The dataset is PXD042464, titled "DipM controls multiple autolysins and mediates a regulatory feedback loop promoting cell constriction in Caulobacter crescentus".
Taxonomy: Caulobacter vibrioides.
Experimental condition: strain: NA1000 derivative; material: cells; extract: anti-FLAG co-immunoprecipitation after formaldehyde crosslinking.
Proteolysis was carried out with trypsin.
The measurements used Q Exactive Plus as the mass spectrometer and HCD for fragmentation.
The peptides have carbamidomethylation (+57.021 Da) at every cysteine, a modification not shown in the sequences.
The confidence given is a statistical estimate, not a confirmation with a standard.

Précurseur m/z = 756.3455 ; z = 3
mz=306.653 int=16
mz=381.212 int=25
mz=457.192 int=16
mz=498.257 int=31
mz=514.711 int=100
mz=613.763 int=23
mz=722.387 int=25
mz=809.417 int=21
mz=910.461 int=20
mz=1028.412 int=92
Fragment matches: 514.711 b9++, 1028.412 b9, 498.257 b4, 381.212 y3, 722.387 y6, 613.763 b11++, 809.417 y7, 910.461 y8, 306.653 b5++, 457.192 b8++
Best match: RFGHNEGDDPTMTSPLMYAK
Match probability: 0.90
Calculated mass: 2266.0147 Da; Bond coverage: 9 of 19; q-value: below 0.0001; Order not fixed by the main ion series: R1-H4, E6-D8, P10-T11, P15-M17, Y18-K20